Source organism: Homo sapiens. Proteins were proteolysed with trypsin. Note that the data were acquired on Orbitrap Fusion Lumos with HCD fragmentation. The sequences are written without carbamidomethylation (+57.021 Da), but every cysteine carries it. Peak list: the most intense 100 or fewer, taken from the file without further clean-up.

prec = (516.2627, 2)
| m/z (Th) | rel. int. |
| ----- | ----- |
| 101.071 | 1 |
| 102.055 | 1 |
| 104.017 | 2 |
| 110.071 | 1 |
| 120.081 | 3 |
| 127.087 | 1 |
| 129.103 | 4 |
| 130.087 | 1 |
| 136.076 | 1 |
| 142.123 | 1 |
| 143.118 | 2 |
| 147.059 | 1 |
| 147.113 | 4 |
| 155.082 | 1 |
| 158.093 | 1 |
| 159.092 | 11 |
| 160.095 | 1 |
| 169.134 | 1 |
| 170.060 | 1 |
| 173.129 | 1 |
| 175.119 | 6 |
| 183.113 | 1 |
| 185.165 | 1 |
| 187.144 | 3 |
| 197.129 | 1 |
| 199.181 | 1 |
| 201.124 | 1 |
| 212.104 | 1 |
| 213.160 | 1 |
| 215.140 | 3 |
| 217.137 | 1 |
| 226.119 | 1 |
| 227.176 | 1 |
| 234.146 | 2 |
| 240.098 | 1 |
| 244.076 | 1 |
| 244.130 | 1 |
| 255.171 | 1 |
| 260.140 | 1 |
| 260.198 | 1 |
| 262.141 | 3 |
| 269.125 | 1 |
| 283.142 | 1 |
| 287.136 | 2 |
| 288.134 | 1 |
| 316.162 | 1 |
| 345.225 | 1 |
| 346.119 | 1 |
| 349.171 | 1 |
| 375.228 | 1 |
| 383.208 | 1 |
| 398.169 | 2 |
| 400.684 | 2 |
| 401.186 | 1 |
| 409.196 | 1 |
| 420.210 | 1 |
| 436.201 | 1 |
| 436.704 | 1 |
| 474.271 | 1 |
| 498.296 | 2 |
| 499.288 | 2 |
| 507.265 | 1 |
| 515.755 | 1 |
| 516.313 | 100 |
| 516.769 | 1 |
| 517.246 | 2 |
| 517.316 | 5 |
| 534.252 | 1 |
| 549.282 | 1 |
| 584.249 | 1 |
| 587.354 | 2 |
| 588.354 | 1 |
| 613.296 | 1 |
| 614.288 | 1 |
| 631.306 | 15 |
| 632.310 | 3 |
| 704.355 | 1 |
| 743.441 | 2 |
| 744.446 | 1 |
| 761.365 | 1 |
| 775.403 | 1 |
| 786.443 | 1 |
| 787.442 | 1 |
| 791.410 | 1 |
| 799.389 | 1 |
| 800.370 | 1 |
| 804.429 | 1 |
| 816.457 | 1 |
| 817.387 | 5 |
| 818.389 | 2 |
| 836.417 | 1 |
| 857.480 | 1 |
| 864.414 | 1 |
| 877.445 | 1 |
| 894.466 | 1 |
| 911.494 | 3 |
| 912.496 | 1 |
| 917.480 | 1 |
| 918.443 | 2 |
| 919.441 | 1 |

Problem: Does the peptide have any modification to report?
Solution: No, there is none to report.

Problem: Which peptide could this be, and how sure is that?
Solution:
  LTWPNADSK, 0.99

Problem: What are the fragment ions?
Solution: 129.103 y(1)-18, 130.087 y(1)-17, 147.113 y(1), 159.092 imm(W), 160.095 imm(W) iso1, 187.144 a(2), 197.129 b(2)-18, 212.104 internal PN, 215.140 b(2), 234.146 y(2), 260.140 internal TW-28, 283.142 internal PNA, 288.134 internal TW, 349.171 y(3), 383.208 b(3)-18, 398.169 internal PNAD, 400.684 y(7)-17^2+, 401.186 y(7)-17^2+ iso1, 409.196 y(7)^2+, 420.210 y(4), 534.252 y(5), 613.296 y(6)-18, 631.306 y(6), 632.310 y(6) iso1, 817.387 y(7), 818.389 y(7) iso1

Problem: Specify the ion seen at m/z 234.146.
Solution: m/z 234.146 = y(2); the last 2 residues (SK), charge 1+.